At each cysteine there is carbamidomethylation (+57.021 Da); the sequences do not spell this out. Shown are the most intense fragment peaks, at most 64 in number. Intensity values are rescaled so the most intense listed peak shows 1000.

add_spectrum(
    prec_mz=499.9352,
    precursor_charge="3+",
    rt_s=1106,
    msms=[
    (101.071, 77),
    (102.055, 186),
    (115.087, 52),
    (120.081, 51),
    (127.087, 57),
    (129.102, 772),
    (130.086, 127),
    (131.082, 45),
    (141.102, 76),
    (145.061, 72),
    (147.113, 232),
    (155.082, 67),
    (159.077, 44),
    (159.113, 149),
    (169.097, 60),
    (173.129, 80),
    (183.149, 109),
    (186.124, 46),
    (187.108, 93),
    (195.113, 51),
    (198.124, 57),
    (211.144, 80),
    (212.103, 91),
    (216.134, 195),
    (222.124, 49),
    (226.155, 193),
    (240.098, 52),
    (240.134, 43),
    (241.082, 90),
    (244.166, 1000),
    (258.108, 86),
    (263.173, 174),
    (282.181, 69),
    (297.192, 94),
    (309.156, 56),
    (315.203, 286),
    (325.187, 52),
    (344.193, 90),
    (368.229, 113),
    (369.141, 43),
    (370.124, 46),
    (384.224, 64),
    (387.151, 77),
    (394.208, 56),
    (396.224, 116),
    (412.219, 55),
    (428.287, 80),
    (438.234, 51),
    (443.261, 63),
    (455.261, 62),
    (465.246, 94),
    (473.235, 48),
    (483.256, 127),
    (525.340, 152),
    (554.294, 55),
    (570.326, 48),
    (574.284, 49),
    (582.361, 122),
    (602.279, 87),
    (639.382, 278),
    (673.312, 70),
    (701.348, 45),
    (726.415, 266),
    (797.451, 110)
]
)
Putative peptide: VSKQEEASGGPLAPK (confidence 99%)
Formula: C64H108N18O23 | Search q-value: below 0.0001 | Neutral mass: 1496.784 Da | Order not shown by the fragments: V1-S2, L12-A13
Peak assignments:
- 244.166: y2
- 129.102: y1-H2O
- 315.203: b3
- 639.382: y7
- 726.415: y8
- 147.113: y1
- 216.134: int SK
- 226.155: y2-H2O
- 102.055: imm E
- 263.173: y5(2+)
- 525.340: y5
- 159.113: a2
- 130.086: y1-NH3
- 582.361: y6
- 797.451: y9
- 183.149: int PL-CO
- 297.192: b3-H2O
- 187.108: b2
- 212.103: int GGP
- 344.193: int SKQ
- 258.108: int QE
- 428.287: y4
- 211.144: int PL
- 387.151: int QEE
- 101.071: imm Q
- 145.061: int SG
- 282.181: int PLA
- 155.082: int GP
- 443.261: b4
- 169.097: b2-H2O
- 198.124: int SK-H2O
- 127.087: int GP-CO
- 554.294: b5-H2O
- 240.098: int QE-H2O
- 325.187: int GGPL
- 473.235: int SKQE
- 131.082: int AS-CO
- 701.348: b6
- 159.077: int AS
- 369.141: int QEE-H2O

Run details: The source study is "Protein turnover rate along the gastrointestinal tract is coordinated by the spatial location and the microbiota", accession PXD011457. Sampled organism(s): Mus musculus. The sample: fraction: SAX fraction pH 11. The peptides result from digestion with trypsin. MS2 fragmentation method: HCD.